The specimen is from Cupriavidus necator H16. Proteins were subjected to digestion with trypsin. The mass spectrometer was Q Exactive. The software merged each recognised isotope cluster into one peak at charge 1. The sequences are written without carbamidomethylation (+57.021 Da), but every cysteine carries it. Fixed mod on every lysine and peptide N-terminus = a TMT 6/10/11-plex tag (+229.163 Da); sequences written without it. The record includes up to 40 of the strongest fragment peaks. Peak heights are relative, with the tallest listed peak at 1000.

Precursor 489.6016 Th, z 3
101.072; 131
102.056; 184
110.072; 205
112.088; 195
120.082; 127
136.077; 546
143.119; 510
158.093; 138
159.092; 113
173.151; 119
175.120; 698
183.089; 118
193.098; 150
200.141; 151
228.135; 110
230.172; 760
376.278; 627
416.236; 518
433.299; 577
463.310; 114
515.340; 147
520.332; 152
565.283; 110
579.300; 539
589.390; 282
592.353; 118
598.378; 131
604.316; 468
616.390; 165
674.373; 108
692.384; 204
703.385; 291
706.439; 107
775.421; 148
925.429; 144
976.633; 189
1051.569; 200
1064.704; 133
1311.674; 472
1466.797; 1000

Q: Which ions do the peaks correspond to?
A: y(1) +R = 175.12 | y(6) = 674.37 | y(7) +T = 775.42 | y(9) +YL = 1051.57 | b(2) +AD = 416.24 | b(3) +Y = 579.30 | b(4) +L = 692.38 | y(1)-NH3 = 158.09 | precursor = 1466.80 | Q immonium = 101.07 | R-NH3 immonium = 112.09 | Y immonium = 136.08 | cleaved tag = 230.17

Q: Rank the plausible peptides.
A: ADYLTSQAGRR
Match probability: 99%
Could also be: none found